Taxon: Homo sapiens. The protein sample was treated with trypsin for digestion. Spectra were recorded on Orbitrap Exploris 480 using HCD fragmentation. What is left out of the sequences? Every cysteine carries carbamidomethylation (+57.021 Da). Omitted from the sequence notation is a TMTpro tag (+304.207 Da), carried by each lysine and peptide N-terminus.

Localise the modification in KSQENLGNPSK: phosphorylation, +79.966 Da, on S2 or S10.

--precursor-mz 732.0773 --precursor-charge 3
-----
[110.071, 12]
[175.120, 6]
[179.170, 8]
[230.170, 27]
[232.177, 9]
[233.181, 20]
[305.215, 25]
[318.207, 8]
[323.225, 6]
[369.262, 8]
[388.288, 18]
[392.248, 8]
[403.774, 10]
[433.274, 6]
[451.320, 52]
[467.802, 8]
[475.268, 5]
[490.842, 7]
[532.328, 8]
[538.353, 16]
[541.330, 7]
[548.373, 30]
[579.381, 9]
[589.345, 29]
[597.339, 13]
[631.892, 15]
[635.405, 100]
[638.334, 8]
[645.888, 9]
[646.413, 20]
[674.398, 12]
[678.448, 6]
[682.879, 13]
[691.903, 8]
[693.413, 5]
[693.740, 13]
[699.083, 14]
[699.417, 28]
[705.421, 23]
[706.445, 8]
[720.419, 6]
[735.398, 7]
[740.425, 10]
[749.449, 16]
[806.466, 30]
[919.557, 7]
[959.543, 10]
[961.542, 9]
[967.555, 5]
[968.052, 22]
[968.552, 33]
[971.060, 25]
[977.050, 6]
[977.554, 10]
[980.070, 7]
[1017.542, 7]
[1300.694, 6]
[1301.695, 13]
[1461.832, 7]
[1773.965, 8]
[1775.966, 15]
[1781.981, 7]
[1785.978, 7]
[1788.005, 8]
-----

Placement on S2 fits y(2)+ at 538.353, y(3)+ at 635.405 and y(5)+ at 806.466; placement on S10 does not. The location is S2: KS[Phospho]QENLGNPSK.

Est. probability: 0.99
Annotation: [(635.405, "y(3)+"), (451.320, "y(1)+"), (806.466, "y(5)+"), (589.345, "b(5)-H3PO4++"), (699.417, "p-H3PO4+++"), (305.215, "intact tag"), (538.353, "y(2)+"), (749.449, "y(4)+"), (674.398, "b(7)-H3PO4++"), (403.774, "b(2)-H3PO4++"), (645.888, "b(6)-H3PO4++"), (638.334, "b(5)++"), (369.262, "b(1)++"), (318.207, "y(3)++"), (532.328, "b(4)-H3PO4++"), (467.802, "b(3)-H3PO4++"), (1461.832, "b(8)-H3PO4+"), (919.557, "y(6)+")]